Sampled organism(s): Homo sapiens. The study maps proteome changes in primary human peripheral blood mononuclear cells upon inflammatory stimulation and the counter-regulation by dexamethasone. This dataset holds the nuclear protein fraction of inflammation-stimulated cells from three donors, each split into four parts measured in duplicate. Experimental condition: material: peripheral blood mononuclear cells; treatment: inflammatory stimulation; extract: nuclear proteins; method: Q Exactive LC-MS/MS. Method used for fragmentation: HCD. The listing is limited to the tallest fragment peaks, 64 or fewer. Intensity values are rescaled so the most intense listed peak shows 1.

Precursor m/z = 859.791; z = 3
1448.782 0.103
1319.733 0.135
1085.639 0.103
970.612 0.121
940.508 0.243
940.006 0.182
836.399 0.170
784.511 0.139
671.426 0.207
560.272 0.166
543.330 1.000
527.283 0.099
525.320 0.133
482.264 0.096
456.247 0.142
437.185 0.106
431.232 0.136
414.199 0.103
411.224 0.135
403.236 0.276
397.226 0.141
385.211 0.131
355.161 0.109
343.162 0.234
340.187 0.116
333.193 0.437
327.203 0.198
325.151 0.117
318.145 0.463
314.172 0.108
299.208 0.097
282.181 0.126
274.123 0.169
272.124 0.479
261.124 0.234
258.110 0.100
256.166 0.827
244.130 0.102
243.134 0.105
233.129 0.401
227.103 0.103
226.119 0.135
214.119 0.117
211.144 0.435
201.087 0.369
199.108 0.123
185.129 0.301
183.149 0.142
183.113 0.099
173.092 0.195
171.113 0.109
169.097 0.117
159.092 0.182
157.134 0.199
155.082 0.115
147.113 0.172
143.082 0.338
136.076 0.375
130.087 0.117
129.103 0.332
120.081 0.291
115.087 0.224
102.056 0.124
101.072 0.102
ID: AALAEAATPYGIESFDSVLKPLWK - firm, 99%
Modified residues: none
Theoretical neutral mass: 2576.3526 Da
Backbone bonds with an ion: 15 of 23
Protein match: Splicing factor 3B subunit 1 (SF3B1, O75533)
Position in protein: 710-733
Species: Homo sapiens
Neutral mass: 2576.351 Da
Stretches of unproven order: A7-T8, P9-I12, S14-F15, S17-V18, P21-L22
Fragment assignments:
- imm. E, 102.06
- a2, 115.09
- imm. F, 120.08
- y1-H2O, 129.10
- y1-NH3, 130.09
- imm. Y, 136.08
- b2, 143.08
- y1, 147.11
- AT-H2O internal, 155.08
- AL-CO internal, 157.13
- imm. W, 159.09
- GI internal, 171.11
- AT internal, 173.09
- PL-CO internal, 183.15
- AL internal, 185.13
- TP internal, 199.11
- AE internal, 201.09
- PL internal, 211.14
- AAT-H2O internal, 226.12
- PY-CO internal, 233.13
- IE internal, 243.13
- AAT internal, 244.13
- b3, 256.17
- PY internal, 261.12
- AEA internal, 272.12
- a4, 299.21
- LAE internal, 314.17
- PYG internal, 318.15
- b4, 327.20
- y2, 333.19
- AEAA internal, 343.16
- ALAE internal, 385.21
- PLW internal, 397.23
- PYGI internal, 431.23
- b5, 456.25
- y4-H2O, 525.32
- b6, 527.28
- y4, 543.33
- PYGIE internal, 560.27
- y5, 671.43
- y6, 784.51
- y16 2+, 940.01
- y16 2+ isotope, 940.51
- y8, 970.61
- y9, 1085.64
- y11, 1319.73
- y12, 1448.78